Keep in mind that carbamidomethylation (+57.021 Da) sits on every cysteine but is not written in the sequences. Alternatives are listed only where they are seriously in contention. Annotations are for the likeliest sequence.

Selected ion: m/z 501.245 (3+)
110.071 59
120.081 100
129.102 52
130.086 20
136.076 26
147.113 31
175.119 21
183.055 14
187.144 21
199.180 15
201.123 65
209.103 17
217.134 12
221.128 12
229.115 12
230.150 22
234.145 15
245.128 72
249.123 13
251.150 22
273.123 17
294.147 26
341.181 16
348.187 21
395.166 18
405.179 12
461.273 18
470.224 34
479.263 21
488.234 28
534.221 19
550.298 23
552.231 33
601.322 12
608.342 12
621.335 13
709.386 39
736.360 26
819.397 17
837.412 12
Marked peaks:
y1+	147.113
y2+	294.147
y4+	552.231
b2+	229.115
b4+	479.263
b5+	550.298
b6+	621.335
b7+	736.360
b8+	837.412
y1-H2O+	129.102
y1-NH3+	130.086
y2-CH4SO+	230.150
y3-H2O+	405.179
y4-CH4SO+	488.234
y4-H2O+	534.221
y5-CH4SO+	601.322
b8-H2O+	819.397
a2+	201.123
int(HAAD)	395.166
immonium H	110.071
Potential peptides:
1. DLIHAADTIEEM(+15.99)K (prob. 0.99)
Share of listed intensity explained: 50% | Bond coverage: 9 of 12 | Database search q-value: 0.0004 | Measured neutral mass: 1500.713 Da | Order not shown by the fragments: D1-L2, I3-H4

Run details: The study covers Spodoptera frugiperda and Trichoplusia ni. Sample details: strain: Sf21; material: cells; extract: tryptic peptides, high pH reversed-phase prefractionated; method: MaxQuant Andromeda peak list, HCD FTMS. The peptides result from digestion with trypsin. Fragment peaks have been charge-reduced to 1+ wherever their charge could be determined.